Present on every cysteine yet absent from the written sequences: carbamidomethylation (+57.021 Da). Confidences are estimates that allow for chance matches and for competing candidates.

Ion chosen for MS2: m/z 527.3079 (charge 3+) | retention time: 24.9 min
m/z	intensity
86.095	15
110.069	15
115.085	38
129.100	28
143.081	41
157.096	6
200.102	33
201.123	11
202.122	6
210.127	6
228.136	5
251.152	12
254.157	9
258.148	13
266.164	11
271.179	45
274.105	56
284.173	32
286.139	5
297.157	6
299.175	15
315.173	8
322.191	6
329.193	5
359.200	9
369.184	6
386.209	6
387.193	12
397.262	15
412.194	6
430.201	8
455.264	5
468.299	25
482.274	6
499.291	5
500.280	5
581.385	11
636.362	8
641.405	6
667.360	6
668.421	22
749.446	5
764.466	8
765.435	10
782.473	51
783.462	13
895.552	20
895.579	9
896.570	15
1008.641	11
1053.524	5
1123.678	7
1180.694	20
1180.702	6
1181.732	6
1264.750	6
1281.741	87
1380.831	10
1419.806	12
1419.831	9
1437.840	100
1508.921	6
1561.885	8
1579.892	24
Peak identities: imm(L/I) (86.095), imm(H) (110.069), a2 (115.085), b2 (143.081), b3 (200.102), VT internal (201.123), LN internal (228.136), LH internal (251.152), GVT internal (258.148), y2-H2O (266.164), a4 (271.179), TGD internal (274.105), y2 (284.173), GDL internal (286.139), LNS-H2O internal (297.157), b4 (299.175), LNS internal (315.173), ALH internal (322.191), AGVT internal (329.193), NSLA internal (386.209), TGDL internal (387.193), y3 (397.262), y4 (468.299), y5 (581.385), b8-H2O (667.360), y6 (668.421), y7-H2O (764.466), y7-NH3 (765.435), y7 (782.473), y8 (895.552), y8 isotope (896.570), y9 (1008.641), y10 (1123.678), y11 (1180.694), y12-NH3 (1264.750), y12 (1281.741), y13 (1380.831), y14-H2O (1419.806), y14 (1437.840), parent (1579.892)
Putative peptide: AAGVTGDLLNSLALHK
Reliability: 99%
Mods: none | Formula: C69H118N20O22 | Mass error: +18.3 ppm | Backbone bonds with an ion: 13 of 15 | Protein: Glucose-6-phosphate isomerase (MS3_00010312, A0A922LMY1) | Protein's organism: Schistosoma haematobium | Measured neutral mass: 1578.902 Da | Order not shown by the fragments: H15-K16

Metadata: Organism: Schistosoma haematobium. Adult/egg ES from 72 h serum-free Basch culture, tegument by freeze/thaw/vortex, SEA by urea/SDS lysis; OFFGEL fractionation (24 fractions) or in-solution trypsin digest; C18 nanoLC, TripleTOF 5600 DDA (IDA, top 20). Sample details: run type: fraction series; strain: Egyptian strain; extract: OFFGEL fraction, trypsin digest; fraction: 17. The digest was prepared with trypsin. Analysis was carried out on TripleTOF 5600.